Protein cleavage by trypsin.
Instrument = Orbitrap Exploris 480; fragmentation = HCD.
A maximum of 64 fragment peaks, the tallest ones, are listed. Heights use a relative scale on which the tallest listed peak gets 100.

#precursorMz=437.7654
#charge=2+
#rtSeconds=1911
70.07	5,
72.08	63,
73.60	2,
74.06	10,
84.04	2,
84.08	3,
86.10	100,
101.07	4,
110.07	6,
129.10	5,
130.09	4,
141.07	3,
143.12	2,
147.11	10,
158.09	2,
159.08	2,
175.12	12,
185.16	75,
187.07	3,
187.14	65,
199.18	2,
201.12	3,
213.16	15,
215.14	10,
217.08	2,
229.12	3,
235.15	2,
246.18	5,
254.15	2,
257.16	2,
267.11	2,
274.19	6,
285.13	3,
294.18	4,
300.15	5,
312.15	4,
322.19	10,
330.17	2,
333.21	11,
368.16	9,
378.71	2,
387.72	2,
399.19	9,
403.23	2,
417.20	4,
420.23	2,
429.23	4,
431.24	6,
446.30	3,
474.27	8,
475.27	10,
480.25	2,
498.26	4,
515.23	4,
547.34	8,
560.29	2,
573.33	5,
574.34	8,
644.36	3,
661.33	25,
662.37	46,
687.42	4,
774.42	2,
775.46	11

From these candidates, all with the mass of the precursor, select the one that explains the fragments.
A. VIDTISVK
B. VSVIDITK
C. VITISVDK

A

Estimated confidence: secure, 99%
What each peak is: imm L/I (86.10); a2 (185.16); imm V (72.08); y6 (662.37); b2 (213.16); y7 (775.46); y3 (333.21); imm T (74.06); y1 (147.11); y4-NH3++ (215.14); y5 (547.34); y1-H2O (129.10); y2 (246.18); b4 (429.23); int. IDT-H2O (312.15); int. DTIS (417.20); y1-NH3 (130.09); y6-H2O (644.36); imm K-NH3 (84.08); int. IS (201.12); y4 (446.30); int. ID (229.12); int. IDT (330.17); int. DT (217.08)
Probably co-isolated: ADLVAEVR (2+), giving y1 (175.12); b2 (187.07); y2 (274.19); b3 (300.15); y3 (403.23); y4 (474.27); y5 (573.33)